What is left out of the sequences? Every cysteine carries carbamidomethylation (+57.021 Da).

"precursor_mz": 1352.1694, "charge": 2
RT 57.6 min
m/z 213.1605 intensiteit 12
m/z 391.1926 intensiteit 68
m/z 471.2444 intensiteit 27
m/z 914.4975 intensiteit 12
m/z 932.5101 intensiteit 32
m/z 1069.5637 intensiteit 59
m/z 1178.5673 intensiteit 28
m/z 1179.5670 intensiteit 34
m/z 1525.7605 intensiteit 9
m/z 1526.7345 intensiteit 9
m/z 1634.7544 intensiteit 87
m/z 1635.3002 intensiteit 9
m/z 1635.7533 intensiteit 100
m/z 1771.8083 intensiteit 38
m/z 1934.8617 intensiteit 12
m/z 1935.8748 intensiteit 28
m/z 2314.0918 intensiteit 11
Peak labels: 391.19 y3 +SER | 1178.57 y10 | 1634.75 y14 | 1771.81 y15 +H | 1934.86 y16 +Y | 213.16 b2 +VI | 471.24 b4 +EE | 932.51 b8 | 1069.56 b9 +H | 1525.76 b13 | 914.50 b8-H2O | 1179.57 y10 13C | 1635.75 y14 13C
Peptide candidates:
  VIEEIGKYHPTEEPSFIEVDSER | 90%
Modifications: none
Error: +6.2 ppm
Share of listed intensity explained: 90%
Neutral mass: 2702.324 Da
Order not shown by the fragments: V1-I2, I5-K7, P10-E13, P14-D20, S21-R23

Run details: The specimen is from Microbacterium sp. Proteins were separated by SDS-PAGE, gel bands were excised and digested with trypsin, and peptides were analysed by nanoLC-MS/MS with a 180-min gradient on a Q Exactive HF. Experimental condition: strain: HG3. Proteolysis: trypsin. Measurements were performed with Q Exactive HF as the instrument.